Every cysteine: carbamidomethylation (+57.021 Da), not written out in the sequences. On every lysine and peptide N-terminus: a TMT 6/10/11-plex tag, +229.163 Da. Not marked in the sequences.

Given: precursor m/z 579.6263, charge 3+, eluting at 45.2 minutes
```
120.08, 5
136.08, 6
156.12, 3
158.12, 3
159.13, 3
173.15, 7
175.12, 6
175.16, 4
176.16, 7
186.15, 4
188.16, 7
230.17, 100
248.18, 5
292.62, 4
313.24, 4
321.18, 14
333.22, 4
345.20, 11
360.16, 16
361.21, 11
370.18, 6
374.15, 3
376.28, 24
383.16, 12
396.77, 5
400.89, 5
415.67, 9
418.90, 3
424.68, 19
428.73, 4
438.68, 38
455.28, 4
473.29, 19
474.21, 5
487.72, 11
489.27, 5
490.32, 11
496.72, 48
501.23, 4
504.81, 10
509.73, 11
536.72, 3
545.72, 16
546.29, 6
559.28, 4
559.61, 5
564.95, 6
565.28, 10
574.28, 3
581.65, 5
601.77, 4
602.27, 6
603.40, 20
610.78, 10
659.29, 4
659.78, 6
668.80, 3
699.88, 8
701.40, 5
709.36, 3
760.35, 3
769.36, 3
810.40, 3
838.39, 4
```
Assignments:
Y immonium: 136.08
cleaved tag: 230.17
a1: 333.22
b1: 361.21
y4-NH3^2: 370.18
y1: 376.28
y2-NH3: 473.29
b2: 489.27
y2: 490.32
y7^2: 574.28
y3: 603.40
Putative peptide: MQTYEVDLNK with a calcium ion in place of two protons (+37.947 Da) (unlocalised)
P(correct): 0.90
Measured neutral mass: 1735.857 Da

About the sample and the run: The specimen is from Mus musculus. The peptides result from digestion with trypsin. Instrument: Q Exactive, HCD.